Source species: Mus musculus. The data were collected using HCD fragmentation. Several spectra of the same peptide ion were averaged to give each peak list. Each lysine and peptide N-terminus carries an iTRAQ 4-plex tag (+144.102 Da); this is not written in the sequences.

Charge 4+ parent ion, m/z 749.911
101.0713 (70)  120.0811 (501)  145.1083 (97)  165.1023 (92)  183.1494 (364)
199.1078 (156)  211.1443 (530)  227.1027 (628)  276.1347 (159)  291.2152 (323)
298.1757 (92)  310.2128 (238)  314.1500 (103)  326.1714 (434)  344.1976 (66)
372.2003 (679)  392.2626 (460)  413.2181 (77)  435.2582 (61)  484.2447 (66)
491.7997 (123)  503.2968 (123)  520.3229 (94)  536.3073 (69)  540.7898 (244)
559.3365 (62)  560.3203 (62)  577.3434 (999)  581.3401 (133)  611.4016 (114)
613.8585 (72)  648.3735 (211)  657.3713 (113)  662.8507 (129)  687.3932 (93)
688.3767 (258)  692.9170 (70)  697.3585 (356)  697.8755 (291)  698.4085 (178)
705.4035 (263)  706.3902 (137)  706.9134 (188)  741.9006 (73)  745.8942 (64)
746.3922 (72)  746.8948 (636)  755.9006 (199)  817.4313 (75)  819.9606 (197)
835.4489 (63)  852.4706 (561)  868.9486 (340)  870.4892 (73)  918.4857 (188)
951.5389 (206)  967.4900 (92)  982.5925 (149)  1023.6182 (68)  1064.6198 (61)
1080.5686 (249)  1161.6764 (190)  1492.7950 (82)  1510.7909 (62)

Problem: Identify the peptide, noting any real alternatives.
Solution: TGS[+79.9663]PGAKIPFSVPEVPLVFQGQTK - 95%

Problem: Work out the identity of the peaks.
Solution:
* 101.0713 = immonium Q
* 120.0811 = immonium F
* 145.1083 = whole tag
* 183.1494 = int. IP-CO
* 199.1078 = int. PE-CO
* 211.1443 = int. IP
* 227.1027 = int. PE
* 276.1347 = int. FQ
* 291.2152 = y1
* 310.2128 = int. VPL
* 314.1500 = int. QGQ
* 326.1714 = int. VPE
* 344.1976 = y5-H2O++
* 372.2003 = b3-H3PO4
* 392.2626 = y2
* 435.2582 = b7-H3PO4++
* 484.2447 = b7++
* 491.7997 = b8-H3PO4++
* 503.2968 = y3-NH3
* 520.3229 = y3
* 536.3073 = int. PEVPL
* 540.7898 = b8++
* 559.3365 = y4-H2O
* 560.3203 = y4-NH3
* 577.3434 = y4
* 581.3401 = y9++
* 611.4016 = int. PGAKI
* 613.8585 = b10-H3PO4++
* 657.3713 = b11-H3PO4++
* 662.8507 = b10++
* 687.3932 = y5-H2O
* 688.3767 = y5-NH3
* 697.3585 = b11-H2O++
* 705.4035 = y5
* 706.9134 = b12-H3PO4++
* 746.8948 = b12-H2O++
* 755.9006 = b12++
* 819.9606 = b14-H3PO4++
* 835.4489 = y6-NH3
* 852.4706 = y6
* 868.9486 = b14++
* 918.4857 = b15++
* 951.5389 = y7
* 967.4900 = b7
* 982.5925 = b8-H3PO4
* 1064.6198 = y8
* 1080.5686 = b8
* 1161.6764 = y9
* 1492.7950 = b12-H2O
* 1510.7909 = b12

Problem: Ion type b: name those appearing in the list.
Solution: b7, b8, b10, b12, b14 and b15.